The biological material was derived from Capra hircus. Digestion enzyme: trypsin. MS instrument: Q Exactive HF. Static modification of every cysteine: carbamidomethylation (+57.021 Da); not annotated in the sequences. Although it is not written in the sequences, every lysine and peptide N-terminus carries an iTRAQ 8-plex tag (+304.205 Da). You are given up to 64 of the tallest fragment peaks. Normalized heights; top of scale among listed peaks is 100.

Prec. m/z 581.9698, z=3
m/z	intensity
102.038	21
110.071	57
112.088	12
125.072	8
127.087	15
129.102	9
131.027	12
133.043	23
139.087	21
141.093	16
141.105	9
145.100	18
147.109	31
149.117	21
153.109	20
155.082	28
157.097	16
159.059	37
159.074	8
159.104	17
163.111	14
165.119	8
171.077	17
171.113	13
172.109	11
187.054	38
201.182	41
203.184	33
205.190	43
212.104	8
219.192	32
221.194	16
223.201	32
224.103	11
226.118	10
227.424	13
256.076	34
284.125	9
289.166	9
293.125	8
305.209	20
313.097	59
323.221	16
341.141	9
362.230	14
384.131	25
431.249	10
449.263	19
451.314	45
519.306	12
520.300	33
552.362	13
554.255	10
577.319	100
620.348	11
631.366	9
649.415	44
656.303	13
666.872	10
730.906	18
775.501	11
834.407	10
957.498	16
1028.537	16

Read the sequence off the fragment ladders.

Precursor neutral mass is 1742.888 Da (m/z 581.9698, charge state 3+).

y ladder (C-terminus first), start = water + proton (19.018):
y1 451.314: +432.296 = K(+304.21)
y2 552.362: +101.048 = T
y3 649.415: +97.053 = P
Last y ion to whole peptide (MH+): 1094.48 = a stretch of undetermined residues

b series, reading in from the N-terminus, initial value a proton (1.007):
b1 362.230: +361.223 = G with the terminal +304.21
b2 449.263: +87.033 = S
b3 520.300: +71.037 = A
b4 577.319: +57.019 = G
b6 834.407: +257.088 = a gap that fits C(+57.02) + P, or E + Q (order open)

Given the precursor mass, the b ion at 834.407 and the y ion at 649.415 break bonds that are 261.08 apart: a gap that fits C(+57.02) + T, or M(+15.99) + N (order open)

From these steps alone: GSAG<257.088><261.08>PTK.

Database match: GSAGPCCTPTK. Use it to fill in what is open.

257.088 = PC(cam) (calculated 257.083)
261.08 = C(cam)T (calculated 261.078)
The whole peptide comes to 1742.890 Da, against 1742.888 measured.

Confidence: firm, 99%
Fragment matches: 451.314 = y1, 552.362 = y2, 649.415 = y3, 362.230 = b1, 449.263 = b2, 520.300 = b3, 577.319 = b4, 834.407 = b6, 431.249 = b2-18, 226.118 = internal AGP, 133.043 = immonium C(cam), 305.209 = intact tag